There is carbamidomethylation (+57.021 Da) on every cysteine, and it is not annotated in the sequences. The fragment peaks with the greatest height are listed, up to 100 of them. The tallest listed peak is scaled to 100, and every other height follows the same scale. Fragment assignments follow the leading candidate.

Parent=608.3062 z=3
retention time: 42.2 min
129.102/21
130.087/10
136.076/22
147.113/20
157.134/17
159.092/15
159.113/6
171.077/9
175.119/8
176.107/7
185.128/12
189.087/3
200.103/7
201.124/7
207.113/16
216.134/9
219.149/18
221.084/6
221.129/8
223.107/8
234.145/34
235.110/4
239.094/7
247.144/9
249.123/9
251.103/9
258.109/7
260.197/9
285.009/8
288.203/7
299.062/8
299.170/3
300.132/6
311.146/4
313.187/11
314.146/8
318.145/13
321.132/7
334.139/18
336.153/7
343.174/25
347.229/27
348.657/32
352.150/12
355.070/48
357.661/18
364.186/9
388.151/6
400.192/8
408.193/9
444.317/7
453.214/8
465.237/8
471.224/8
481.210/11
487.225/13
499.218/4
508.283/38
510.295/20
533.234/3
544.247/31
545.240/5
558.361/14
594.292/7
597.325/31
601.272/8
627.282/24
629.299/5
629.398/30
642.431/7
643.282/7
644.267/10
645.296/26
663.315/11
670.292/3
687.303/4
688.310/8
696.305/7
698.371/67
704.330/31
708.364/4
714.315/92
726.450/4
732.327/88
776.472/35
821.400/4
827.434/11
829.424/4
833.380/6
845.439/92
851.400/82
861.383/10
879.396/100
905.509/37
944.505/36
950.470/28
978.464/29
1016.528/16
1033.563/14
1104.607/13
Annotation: y1-H2O 129.102, y1-NH3 130.087, immonium Y 136.076, y1 147.113, internal-TS-H2O 171.077, internal-TS 189.087, internal-LS 201.124, y2-H2O 216.134, internal-FV-CO 219.149, internal-FT-CO 221.129, internal-SY-CO 223.107, y2 234.145, b5-H2O++ 235.110, internal-FV 247.144, internal-FT 249.123, internal-SY 251.103, b7-H2O++ 314.146, internal-TSF-H2O 318.145, internal-TSY-H2O 334.139, internal-TSF 336.153, b3 343.174, y3 347.229, internal-TSY 352.150, b8-H2O++ 357.661, internal-SYL 364.186, b4 400.192, internal-TSYL 465.237, b5 487.225, internal-FTSY 499.218, y4 510.295, b6 544.247, y5 597.325, b7-H2O 627.282, b7 645.296, y6 698.371, a8 704.330, b8-H2O 714.315, b8 732.327, y7-H2O 827.434, y7 845.439, a9 851.400, b9-H2O 861.383, b9 879.396, y8 944.505, a10 950.470, b10 978.464
Match: RADGSGTSFVFTSYLSK
Estimated probability: 0.99
Other contenders: n/a
Mods: none
Calculated monoisotopic mass: 1821.8897 Da

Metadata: Enzyme used for proteolysis: trypsin. Setup: Q Exactive HF, HCD.